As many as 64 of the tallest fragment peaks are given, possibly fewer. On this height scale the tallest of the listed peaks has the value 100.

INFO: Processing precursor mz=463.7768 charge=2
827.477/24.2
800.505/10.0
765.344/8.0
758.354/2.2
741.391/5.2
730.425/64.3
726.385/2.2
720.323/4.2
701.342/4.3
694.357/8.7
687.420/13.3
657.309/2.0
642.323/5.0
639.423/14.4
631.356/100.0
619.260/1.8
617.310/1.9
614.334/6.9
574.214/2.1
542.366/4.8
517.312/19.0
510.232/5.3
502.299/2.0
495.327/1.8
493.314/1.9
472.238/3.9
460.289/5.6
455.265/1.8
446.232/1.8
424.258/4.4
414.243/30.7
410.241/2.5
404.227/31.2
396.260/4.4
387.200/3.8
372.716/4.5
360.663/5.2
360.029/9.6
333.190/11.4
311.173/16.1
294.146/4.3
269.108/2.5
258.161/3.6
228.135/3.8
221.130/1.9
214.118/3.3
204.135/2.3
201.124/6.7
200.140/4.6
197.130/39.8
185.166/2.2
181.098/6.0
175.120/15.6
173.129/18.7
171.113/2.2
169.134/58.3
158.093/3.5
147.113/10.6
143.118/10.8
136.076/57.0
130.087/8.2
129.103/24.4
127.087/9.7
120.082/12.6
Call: VPVNIAGTR (confident, 99%)
Mods: none
Theoretical neutral mass: 925.5345 Da
Protein match: Putative 4-hydroxy-4-methyl-2-oxoglutarate aldolase 2 (At5g16450, Q9FFE0)
Position in protein: 135-143
Residues whose order the peaks leave open: G7-T8
Annotation:
827.477/24.2 "y8"
800.505/10.0 "n/a"
765.344/8.0 "n/a"
758.354/2.2 "n/a"
741.391/5.2 "n/a"
730.425/64.3 "y7"
726.385/2.2 "n/a"
720.323/4.2 "n/a"
701.342/4.3 "n/a"
694.357/8.7 "n/a"
687.420/13.3 "n/a"
657.309/2.0 "n/a"
642.323/5.0 "n/a"
639.423/14.4 "n/a"
631.356/100.0 "y6"
619.260/1.8 "n/a"
617.310/1.9 "n/a"
614.334/6.9 "y6-NH3"
574.214/2.1 "n/a"
542.366/4.8 "n/a"
517.312/19.0 "y5"
510.232/5.3 "n/a"
502.299/2.0 "n/a"
495.327/1.8 "n/a"
493.314/1.9 "n/a"
472.238/3.9 "n/a"
460.289/5.6 "n/a"
455.265/1.8 "parent-NH3++"
446.232/1.8 "n/a"
424.258/4.4 "internal PVNI"
414.243/30.7 "y8++"
410.241/2.5 "b4"
404.227/31.2 "y4"
396.260/4.4 "n/a"
387.200/3.8 "y4-NH3"
372.716/4.5 "n/a"
360.663/5.2 "n/a"
360.029/9.6 "n/a"
333.190/11.4 "y3"
311.173/16.1 "internal PVN"
294.146/4.3 "n/a"
269.108/2.5 "n/a"
258.161/3.6 "y2-H2O"
228.135/3.8 "internal NI"
221.130/1.9 "n/a"
214.118/3.3 "internal VN"
204.135/2.3 "n/a"
201.124/6.7 "n/a"
200.140/4.6 "internal NI-CO"
197.130/39.8 "b2"
185.166/2.2 "n/a"
181.098/6.0 "n/a"
175.120/15.6 "y1"
173.129/18.7 "n/a"
171.113/2.2 "n/a"
169.134/58.3 "a2"
158.093/3.5 "y1-NH3"
147.113/10.6 "n/a"
143.118/10.8 "n/a"
136.076/57.0 "n/a"
130.087/8.2 "n/a"
129.103/24.4 "n/a"
127.087/9.7 "n/a"
120.082/12.6 "n/a"

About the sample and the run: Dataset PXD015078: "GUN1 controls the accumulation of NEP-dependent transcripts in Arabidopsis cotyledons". Organism(s): Arabidopsis thaliana. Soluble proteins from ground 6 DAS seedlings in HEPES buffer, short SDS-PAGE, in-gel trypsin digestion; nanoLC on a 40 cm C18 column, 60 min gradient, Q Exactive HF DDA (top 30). The sample: strain: Col-0; genotype: wild type; material: seedlings (cotyledons); treatment: none (no lincomycin); time: 6 days after sowing; extract: soluble protein fraction. The sample was digested using trypsin.